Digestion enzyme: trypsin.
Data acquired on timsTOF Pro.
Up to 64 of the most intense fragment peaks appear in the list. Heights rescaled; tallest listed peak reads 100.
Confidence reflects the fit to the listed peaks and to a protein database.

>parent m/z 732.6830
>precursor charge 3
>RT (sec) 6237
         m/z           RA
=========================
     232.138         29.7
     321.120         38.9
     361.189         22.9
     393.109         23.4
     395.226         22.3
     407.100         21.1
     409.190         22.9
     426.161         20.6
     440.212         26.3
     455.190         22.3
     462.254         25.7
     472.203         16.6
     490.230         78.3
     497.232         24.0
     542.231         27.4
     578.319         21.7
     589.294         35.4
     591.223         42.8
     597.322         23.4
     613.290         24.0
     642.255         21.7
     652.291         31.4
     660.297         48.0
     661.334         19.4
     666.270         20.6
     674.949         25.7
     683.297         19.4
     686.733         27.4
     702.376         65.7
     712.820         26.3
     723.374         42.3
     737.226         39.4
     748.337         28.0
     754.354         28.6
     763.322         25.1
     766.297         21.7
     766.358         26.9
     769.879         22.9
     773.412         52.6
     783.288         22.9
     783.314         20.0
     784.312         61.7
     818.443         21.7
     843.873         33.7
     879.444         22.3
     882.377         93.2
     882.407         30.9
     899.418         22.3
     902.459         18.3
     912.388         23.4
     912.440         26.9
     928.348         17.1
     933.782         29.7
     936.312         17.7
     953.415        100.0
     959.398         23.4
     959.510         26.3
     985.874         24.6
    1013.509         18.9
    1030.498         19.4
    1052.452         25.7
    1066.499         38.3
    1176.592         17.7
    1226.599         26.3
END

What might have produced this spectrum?
1. ELHC[Carbamidomethyl]GDAVAVNQEALVEEGR (prob. 0.99)

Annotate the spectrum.
232.138 → y2
361.189 → y3
490.230 → y4
589.294 → y5
702.376 → y6
773.412 → y7
783.314 → b7
882.377 → b8
902.459 → y8
953.415 → b9
1030.498 → y9
1226.599 → y11-NH3

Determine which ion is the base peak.
You are looking at b9 at m/z 953.415, which corresponds to the first 9 residues (ELHCGDAVA), charge 1+.

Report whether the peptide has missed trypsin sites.
It has none.